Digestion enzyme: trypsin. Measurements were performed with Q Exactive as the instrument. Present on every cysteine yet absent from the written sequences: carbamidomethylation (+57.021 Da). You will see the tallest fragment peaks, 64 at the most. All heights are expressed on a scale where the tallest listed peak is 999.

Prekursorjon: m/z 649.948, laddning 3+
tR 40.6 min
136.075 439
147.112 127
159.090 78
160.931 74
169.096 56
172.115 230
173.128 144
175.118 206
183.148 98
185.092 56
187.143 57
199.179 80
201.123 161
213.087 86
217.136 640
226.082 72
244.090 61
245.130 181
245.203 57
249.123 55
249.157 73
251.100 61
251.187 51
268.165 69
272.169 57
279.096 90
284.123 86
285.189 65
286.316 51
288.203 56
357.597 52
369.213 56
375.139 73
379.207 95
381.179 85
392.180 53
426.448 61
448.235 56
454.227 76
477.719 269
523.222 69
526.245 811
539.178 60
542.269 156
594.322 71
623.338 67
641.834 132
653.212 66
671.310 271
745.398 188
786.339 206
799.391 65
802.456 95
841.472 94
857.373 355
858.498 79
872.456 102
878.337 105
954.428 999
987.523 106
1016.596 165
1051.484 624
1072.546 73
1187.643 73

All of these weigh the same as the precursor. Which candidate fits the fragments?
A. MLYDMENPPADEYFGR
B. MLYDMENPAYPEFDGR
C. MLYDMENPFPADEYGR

A (MLYDMENPPADEYFGR).

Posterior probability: 0.99
Assigned peaks: 136.075 [Y immonium] | 169.096 [int PA] | 175.118 [y(1)] | 217.136 [a(2)] | 226.082 [int EN-H2O] | 244.090 [int EN] | 245.130 [b(2)] | 251.100 [int YD-CO] | 279.096 [int YD] | 284.123 [int PAD] | 379.207 [y(3)] | 381.179 [int PPAD] | 392.180 [int LYD] | 477.719 [y(8)^2] | 523.222 [b(4)] | 526.245 [y(9)^2] | 539.178 [int YDME] | 542.269 [y(4)] | 671.310 [y(5)] | 786.339 [y(6)] | 857.373 [y(7)] | 954.428 [y(8)] | 1051.484 [y(9)]